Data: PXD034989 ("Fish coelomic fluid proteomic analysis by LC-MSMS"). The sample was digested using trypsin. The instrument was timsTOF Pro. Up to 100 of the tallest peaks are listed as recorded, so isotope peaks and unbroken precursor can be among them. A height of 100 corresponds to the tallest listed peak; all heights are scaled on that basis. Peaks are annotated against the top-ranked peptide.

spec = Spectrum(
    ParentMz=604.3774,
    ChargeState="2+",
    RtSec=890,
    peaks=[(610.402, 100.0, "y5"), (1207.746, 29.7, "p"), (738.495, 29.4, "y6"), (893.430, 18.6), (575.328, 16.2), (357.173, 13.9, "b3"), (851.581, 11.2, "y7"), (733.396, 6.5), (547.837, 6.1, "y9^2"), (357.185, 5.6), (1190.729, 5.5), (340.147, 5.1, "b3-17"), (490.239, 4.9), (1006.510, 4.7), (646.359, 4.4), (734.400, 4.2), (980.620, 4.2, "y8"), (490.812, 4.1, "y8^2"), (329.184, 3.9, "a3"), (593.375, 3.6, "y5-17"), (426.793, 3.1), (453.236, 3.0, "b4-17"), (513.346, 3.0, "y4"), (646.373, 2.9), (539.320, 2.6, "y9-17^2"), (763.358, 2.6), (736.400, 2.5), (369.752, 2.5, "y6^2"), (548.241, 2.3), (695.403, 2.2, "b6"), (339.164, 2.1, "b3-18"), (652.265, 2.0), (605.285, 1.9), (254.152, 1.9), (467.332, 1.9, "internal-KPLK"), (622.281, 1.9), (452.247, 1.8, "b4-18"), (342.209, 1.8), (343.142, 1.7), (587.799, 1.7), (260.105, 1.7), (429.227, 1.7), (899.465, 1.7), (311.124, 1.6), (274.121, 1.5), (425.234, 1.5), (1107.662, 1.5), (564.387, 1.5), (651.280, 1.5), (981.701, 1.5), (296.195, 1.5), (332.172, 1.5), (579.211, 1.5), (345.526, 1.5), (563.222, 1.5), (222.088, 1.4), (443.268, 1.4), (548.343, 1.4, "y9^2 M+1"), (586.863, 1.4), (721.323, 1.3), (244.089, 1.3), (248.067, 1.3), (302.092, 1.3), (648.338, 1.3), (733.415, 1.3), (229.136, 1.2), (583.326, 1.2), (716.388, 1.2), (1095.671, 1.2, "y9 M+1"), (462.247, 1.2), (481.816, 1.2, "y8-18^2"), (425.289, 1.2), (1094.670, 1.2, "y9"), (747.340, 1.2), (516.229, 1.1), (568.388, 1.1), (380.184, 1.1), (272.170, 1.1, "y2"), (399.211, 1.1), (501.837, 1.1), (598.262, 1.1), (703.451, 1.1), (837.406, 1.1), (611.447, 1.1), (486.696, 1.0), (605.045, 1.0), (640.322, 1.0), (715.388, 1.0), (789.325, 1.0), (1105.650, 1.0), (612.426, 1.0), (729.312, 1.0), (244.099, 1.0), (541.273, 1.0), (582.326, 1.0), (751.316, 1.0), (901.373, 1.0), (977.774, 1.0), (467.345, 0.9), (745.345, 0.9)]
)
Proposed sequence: INELKPLKPR - 90%; else INELKPIKPR - 5%
Leucine and isoleucine cannot be told apart here.
Mods: none
Formula: C55H98N16O14
Precursor error: -3.8 ppm
Explained intensity: 59%
Neutral mass: 1206.740 Da